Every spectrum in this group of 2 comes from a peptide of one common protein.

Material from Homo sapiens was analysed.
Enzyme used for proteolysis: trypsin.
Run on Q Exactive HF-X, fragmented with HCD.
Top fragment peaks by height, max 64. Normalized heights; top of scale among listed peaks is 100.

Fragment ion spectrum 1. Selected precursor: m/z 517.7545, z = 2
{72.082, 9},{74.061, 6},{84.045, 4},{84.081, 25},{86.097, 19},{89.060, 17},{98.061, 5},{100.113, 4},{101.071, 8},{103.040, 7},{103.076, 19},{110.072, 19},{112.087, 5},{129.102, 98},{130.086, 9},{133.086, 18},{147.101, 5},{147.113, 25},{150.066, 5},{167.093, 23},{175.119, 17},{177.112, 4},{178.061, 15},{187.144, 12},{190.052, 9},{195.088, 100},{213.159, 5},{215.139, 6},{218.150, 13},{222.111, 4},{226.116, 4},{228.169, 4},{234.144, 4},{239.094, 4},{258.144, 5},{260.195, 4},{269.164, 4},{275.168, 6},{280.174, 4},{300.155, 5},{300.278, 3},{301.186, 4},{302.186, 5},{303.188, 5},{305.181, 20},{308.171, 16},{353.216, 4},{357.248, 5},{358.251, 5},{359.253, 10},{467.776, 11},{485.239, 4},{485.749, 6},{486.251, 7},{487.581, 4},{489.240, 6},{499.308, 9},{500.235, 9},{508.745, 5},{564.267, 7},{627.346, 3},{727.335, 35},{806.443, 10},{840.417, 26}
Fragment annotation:
| m/z | ion |
|---|---|
| 175.119 | y1 |
| 564.267 | y5 |
| 727.335 | y6 |
| 840.417 | y7 |
| 489.240 | y8++ |
| 195.088 | b2 |
| 308.171 | b3 |
| 167.093 | a2 |
| 280.174 | a3 |
| 508.745 | prec-H2O++ |
| 74.061 | imm(T) |
| 86.097 | imm(L/I) |
| 110.072 | imm(H) |
| 112.087 | imm(R-NH3) |
Match: GHIYNSTSR (prob. 0.99)

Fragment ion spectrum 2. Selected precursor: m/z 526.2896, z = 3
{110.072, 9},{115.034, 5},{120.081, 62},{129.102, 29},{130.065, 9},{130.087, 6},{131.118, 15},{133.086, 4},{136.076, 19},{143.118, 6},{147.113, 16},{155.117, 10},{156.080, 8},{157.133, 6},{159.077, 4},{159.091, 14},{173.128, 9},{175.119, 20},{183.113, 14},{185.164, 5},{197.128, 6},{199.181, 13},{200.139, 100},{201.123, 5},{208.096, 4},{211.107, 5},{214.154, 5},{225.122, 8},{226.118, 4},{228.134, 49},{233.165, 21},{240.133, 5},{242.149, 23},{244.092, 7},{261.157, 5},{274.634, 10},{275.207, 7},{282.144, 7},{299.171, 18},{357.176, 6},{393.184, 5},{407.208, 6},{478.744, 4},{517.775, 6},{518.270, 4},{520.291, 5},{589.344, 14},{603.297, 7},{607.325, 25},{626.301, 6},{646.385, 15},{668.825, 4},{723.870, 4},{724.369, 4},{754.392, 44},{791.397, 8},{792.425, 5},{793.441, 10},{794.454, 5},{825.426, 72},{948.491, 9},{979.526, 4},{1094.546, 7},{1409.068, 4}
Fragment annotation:
| m/z | ion |
|---|---|
| 147.113 | y1 |
| 275.207 | y2 |
| 646.385 | y6 |
| 793.441 | y7 |
| 979.526 | y8 |
| 1094.546 | y9 |
| 242.149 | b2 |
| 129.102 | y1-H2O |
| 130.087 | y1-NH3 |
| 603.297 | y10-NH3++ |
| 723.870 | y12-NH3++ |
| 225.122 | b2-NH3 |
| 214.154 | a2 |
| 520.291 | prec-H2O+++ |
| 357.176 | int. IQD |
| 120.081 | imm(F) |
| 159.091 | imm(W) |
| 724.369 | y12-NH3++ isotope |
Match: IQIQDWFSNGIKK (prob. 0.99)

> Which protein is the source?
E3 ubiquitin-protein ligase MYCBP2 (MYCBP2, O75592).